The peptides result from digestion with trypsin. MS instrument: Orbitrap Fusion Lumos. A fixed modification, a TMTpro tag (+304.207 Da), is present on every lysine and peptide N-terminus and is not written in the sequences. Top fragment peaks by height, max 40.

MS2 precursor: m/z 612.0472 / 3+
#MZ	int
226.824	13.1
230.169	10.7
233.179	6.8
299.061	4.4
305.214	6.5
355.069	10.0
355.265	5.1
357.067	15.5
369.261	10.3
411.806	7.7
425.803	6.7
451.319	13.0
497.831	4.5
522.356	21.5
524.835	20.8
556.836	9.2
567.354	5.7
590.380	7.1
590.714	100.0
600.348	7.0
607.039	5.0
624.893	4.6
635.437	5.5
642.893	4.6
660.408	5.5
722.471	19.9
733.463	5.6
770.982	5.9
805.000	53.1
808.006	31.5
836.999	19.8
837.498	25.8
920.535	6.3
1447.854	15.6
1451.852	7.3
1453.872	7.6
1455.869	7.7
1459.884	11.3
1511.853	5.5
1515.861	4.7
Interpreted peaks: 451.319 [y1+] | 522.356 [y2+] | 635.437 [y3+] | 722.471 [y4+] | 837.498 [y5+] | 369.261 [b1++] | 425.803 [b2++] | 556.836 [b4++] | 600.348 [b5++] | 920.535 [y6-CH4SO+] | 590.714 [precursor-CH4SO+++] | 305.214 [tag ion]
First choice: KLM[+15.9949]DSIAK
Estimated confidence: 0.99
Formula: C63[13C]21H147N13[15N]6O22S
Mass error: -1.0 ppm
Matched intensity: 43%
Backbone bonds with an ion: 7 of 7
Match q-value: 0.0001
Precursor neutral mass: 1833.120 Da
Residues whose order the peaks leave open: none